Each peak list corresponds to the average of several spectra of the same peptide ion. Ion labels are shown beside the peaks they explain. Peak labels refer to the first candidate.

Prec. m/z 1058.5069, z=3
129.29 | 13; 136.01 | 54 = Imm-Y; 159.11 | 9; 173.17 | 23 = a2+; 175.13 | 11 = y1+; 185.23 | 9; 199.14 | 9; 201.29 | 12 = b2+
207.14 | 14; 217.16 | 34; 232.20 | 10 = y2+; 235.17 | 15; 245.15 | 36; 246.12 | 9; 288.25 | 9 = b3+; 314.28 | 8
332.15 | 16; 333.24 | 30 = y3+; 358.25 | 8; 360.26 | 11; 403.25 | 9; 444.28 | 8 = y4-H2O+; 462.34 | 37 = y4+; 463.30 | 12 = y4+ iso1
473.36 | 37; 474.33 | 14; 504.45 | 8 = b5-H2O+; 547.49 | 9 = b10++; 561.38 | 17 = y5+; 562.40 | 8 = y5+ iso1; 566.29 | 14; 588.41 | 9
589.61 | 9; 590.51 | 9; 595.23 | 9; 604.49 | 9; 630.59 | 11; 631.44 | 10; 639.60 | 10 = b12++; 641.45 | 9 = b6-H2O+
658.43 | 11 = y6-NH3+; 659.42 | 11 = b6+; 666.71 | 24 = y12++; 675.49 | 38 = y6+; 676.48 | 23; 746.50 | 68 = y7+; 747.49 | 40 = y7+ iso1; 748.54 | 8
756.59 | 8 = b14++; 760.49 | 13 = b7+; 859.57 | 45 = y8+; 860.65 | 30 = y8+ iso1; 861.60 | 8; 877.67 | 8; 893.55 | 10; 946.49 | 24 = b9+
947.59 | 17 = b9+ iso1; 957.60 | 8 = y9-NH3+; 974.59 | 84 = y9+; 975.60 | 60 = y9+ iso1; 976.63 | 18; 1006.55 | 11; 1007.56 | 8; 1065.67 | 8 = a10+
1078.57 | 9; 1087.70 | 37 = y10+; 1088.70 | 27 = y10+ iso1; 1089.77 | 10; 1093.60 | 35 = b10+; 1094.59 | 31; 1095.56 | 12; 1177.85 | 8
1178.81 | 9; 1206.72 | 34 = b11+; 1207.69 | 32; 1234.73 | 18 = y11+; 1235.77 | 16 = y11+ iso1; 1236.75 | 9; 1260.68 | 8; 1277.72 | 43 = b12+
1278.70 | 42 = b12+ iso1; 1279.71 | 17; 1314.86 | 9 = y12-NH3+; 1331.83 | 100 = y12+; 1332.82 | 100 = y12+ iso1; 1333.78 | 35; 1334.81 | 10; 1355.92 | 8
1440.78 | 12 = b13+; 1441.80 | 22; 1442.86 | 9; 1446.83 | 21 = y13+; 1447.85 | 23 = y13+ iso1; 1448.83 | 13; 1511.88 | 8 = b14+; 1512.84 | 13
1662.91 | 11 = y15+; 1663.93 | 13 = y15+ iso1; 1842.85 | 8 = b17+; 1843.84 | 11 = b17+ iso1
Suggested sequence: TVSFSHTGEFIAYASEDPFIDIANVETGR, probability 0.99
Calculated monoisotopic mass: 3172.4989 Da
Explained intensity: 66%
Backbone bonds with an ion: 23 of 28
Residues the ladder does not order: T1-V2, F4-H6, G8-E9, S15-E16

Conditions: The material is from Zea mays. Fragmentation used: HCD. Fragments were measured at unit resolution, so match them within 0.5 m/z.